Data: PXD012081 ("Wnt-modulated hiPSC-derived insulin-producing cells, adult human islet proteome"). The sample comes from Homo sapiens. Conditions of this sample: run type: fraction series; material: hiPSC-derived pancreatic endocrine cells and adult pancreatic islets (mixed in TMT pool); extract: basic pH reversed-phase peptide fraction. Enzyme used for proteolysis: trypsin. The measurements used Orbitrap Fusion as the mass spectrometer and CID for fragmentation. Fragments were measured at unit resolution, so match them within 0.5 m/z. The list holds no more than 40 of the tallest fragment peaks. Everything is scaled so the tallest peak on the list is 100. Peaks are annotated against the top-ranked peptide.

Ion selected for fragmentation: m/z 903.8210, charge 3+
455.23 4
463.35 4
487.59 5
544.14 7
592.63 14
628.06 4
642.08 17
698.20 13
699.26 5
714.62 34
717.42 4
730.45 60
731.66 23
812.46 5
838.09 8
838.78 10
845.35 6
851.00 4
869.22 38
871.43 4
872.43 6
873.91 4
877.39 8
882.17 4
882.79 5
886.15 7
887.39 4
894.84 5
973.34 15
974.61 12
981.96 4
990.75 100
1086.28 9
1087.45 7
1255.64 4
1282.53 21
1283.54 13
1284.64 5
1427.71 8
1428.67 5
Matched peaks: 463.35 y2, 730.45 y5, 845.35 y6, 1427.71 y14, 714.62 y14²⁺, 812.46 y16²⁺, 1086.28 b7, 1282.53 b9, 642.08 b9²⁺, 990.75 b18²⁺, 592.63 y11-H2O²⁺ or b8²⁺, 869.22 y17²⁺ or b15²⁺, 973.34 y8 or b6, 1087.45 b7 13C, 1283.54 b9 13C, 1428.67 y14 13C
Peptide matches:
#1 [TMT6plex]-RESELELPVPGAGGDGADPGLSK[TMT6plex] 90%
Modified residues: a TMT 6/10/11-plex tag on the N-terminus and a TMT 6/10/11-plex tag on K23 | Theoretical neutral mass: 2708.4387 Da | Precursor error: +0.9 ppm | Matched intensity: 69% | Bonds covered: 5 of 22 | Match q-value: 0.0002 | Source protein: Isoform 6 of RNA binding protein fox-1 homolog 2 (RBFOX2, O43251-6) | Position in protein: 24-46 | Precursor neutral mass: 2708.441 Da